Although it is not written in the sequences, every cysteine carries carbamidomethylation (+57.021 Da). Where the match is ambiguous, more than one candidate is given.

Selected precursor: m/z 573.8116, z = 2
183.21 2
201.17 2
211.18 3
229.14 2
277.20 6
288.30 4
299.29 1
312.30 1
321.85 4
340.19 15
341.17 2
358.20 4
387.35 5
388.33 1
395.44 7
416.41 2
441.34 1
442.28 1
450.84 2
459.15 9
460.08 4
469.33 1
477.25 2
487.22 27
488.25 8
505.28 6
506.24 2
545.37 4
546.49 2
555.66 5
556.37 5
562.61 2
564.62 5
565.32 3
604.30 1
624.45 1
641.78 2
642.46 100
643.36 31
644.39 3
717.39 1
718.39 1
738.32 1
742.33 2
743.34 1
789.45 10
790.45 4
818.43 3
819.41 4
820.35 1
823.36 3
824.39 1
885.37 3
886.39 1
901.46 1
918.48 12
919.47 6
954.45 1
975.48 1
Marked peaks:
211.18	b2-H2O
229.14	b2
288.30	y2
321.85	y6 2+
340.19	b3-H2O
358.20	b3
387.35	y3
388.33	y3 M+1
395.44	y7 2+
487.22	b4-H2O
505.28	b4
506.24	b4 M+1
545.37	y5
642.46	y6
643.36	y6 M+1
742.33	b7-H2O
743.34	b7-H2O M+1
789.45	y7
790.45	y7 M+1
918.48	y8
919.47	y8 M+1
Leading candidate: EVEFPGTVLR
Probability correct: 99%
Modifications: none; Monoisotopic mass: 1145.6081 Da; Precursor error: +0.5 ppm; Share of listed intensity explained: 72%; Protein match: 23 kDa subunit of oxygen evolving system of photosystem II (KP509_04G078400, A0A8T2UUK2); Location: 124-133; Measured neutral mass: 1145.609 Da; Order not fixed by the main ion series: E1-V2, G6-T7, L9-R10

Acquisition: The specimen is from Ceratopteris richardii. Recorded for this sample: run type: fraction series; material: frond extract; extract: native extract, size exclusion chromatography. The sample was digested using trypsin. Source instrument: Orbitrap Fusion. MS2 resolution: low (0.5 m/z tolerance).